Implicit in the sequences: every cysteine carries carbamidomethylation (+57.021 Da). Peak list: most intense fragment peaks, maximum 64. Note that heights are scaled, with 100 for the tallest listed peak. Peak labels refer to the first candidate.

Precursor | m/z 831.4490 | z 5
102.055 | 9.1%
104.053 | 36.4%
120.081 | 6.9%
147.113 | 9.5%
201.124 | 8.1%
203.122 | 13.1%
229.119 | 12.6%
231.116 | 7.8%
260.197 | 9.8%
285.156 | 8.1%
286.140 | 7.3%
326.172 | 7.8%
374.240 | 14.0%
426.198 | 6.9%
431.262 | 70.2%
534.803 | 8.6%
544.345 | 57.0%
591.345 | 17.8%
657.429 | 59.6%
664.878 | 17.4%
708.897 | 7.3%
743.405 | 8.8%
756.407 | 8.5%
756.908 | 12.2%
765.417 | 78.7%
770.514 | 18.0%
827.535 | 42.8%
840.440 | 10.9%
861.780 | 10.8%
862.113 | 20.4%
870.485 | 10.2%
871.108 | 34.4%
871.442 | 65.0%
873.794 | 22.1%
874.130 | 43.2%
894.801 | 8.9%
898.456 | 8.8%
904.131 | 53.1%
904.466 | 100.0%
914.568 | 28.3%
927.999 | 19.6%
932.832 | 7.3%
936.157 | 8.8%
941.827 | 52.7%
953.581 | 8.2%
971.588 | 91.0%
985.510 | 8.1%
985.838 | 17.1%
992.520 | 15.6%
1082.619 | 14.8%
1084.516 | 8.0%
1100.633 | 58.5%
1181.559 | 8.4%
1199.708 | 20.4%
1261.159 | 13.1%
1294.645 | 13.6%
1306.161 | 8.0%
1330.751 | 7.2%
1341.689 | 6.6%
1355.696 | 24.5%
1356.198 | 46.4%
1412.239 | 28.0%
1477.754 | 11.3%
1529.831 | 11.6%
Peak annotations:
y1 +K 147.113
y2 +L 260.197
y3 +N 374.240
y4 +G 431.262
y5 +L 544.345
y6 +L 657.429
y7 +L 770.514
y8 +G 827.535
y9 +S 914.568
y10 +G 971.588
y11 +E 1100.633
y12 +V 1199.708
y13 +M 1330.751
b9++ 534.803
b10++ +L 591.345
b11++ +F 664.878
b13 +SN 1529.831
b13++ 765.417
b15++ +PL 870.485
b16++ +D 927.999
b17++ +E 992.520
b22++ 1306.161
b22+++ 871.108
b23++ +V 1355.696
b23+++ 904.131
b24++ +L 1412.239
b24+++ 941.827
b25++ +M 1477.754
b25+++ 985.510
y10-H2O 953.581
y11-H2O 1082.619
b2-NH3++ 120.081
b13-H2O++ 756.407
b13-NH3++ 756.908
int. LD-CO 201.124
int. MV-CO 203.122
int. LD 229.119
int. MV 231.116
int. LGN 285.156
int. VEG 286.140
int. PLD 326.172
imm E 102.055
imm M 104.053
b22+++ isotope 871.442
b23+++ isotope 904.466
b25+++ isotope 985.838
b23++ isotope 1356.198
Possible sequences:
- VRKPVNVQM[Oxidation]LFSNPLDEPVRDCVLMVEGSGLLLGNLK (prob. 0.99)
Precursor error: +4.5 ppm; Matched intensity: 86%; Residues the ladder does not order: V1-M9, S12-N13, P14-L15, P18-C22

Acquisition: Taxonomy: Homo sapiens. Experimental condition: material: stimulated saliva; extract: LysC and trypsin digest; method: nano-LC C18 reversed phase, Q Exactive HF, top12 DDA HCD. Proteolytic enzyme: trypsin. Fragmented by HCD.